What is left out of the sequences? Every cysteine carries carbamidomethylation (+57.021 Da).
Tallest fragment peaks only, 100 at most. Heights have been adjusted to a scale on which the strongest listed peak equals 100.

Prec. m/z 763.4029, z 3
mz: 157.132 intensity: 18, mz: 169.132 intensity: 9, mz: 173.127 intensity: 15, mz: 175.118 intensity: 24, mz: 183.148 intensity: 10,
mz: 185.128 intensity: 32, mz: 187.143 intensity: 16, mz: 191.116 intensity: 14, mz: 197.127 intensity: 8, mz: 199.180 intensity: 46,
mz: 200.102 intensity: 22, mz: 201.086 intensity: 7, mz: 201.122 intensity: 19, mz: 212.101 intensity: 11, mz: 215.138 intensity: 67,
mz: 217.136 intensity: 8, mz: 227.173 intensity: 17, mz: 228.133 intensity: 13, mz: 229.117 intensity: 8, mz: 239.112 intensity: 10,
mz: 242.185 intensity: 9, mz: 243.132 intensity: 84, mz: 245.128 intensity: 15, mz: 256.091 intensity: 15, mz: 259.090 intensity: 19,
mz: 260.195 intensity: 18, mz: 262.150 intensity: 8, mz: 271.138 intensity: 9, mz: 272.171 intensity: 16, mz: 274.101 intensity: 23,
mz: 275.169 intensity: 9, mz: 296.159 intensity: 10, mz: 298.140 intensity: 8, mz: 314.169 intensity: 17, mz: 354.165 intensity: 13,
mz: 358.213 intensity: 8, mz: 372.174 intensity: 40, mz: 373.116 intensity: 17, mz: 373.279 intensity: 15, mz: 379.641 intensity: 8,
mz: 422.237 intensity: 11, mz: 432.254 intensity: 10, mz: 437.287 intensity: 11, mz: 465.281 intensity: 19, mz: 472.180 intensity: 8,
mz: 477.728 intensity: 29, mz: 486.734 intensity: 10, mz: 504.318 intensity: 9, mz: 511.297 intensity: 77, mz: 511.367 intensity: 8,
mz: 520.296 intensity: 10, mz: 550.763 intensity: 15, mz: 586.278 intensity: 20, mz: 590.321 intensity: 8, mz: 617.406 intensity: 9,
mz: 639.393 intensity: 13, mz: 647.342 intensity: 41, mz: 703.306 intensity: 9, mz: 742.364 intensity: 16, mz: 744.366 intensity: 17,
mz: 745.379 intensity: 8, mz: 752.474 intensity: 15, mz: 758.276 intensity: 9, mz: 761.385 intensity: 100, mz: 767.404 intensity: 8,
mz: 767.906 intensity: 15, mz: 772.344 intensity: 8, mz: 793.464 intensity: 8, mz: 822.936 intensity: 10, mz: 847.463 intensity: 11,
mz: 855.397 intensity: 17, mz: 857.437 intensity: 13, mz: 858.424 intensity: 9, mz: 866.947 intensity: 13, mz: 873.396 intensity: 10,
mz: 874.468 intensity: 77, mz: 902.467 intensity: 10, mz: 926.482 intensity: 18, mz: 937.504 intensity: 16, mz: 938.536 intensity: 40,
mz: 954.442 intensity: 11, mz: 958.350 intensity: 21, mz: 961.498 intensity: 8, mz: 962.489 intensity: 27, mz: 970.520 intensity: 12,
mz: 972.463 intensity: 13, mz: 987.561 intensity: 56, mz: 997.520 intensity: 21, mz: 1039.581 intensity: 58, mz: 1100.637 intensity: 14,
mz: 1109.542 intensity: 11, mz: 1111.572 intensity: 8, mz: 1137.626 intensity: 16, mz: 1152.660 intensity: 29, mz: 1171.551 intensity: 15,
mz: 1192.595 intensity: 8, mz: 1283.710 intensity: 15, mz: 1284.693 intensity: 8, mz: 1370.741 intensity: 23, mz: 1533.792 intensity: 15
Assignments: 175.118 y1; 272.171 y2; 511.297 y5; 639.393 y6; 752.474 y7; 938.536 y9; 1039.581 y10; 520.296 y10 2+; 1152.660 y11; 1283.710 y12; 1370.741 y13; 1533.792 y14; 767.404 y14 2+; 866.947 y16 2+; 902.467 y17 2+; 243.132 b2; 372.174 b3; 432.254 y8-H2O 2+; 354.165 b3-H2O; 215.138 a2; 271.138 internal AAQ; 296.159 internal ELA-H2O; 314.169 internal ELA; 767.906 y14 2+ iso1
Sequence: LEELAAQYSMITGELKPAAPR [99%]
Chemical formula: C101H166N26O32S; Calculated monoisotopic mass: 2287.1882 Da; Precursor error: -0.6 ppm; Bonds covered: 15 of 20; From protein: Nicotinate-nucleotide--dimethylbenzimidazole phosphoribosyltransferase (cobT, A0A0K2GCC8); Residues: 39-59; Precursor neutral mass: 2287.187 Da

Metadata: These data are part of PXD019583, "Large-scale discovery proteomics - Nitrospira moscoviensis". Origin (species): Nitrospira moscoviensis. The sample: run type: fraction series; strain: M-1; genome: NZ_CP011801.1; material: cells; medium: NOB mineral salts medium with nitrite; setting: membrane bioreactor, steady state; extract: soluble protein fraction, high pH reversed-phase fractionated; fraction: high pH fraction 6. Protein digestion was performed with trypsin. What were the spectra measured on? Q Exactive.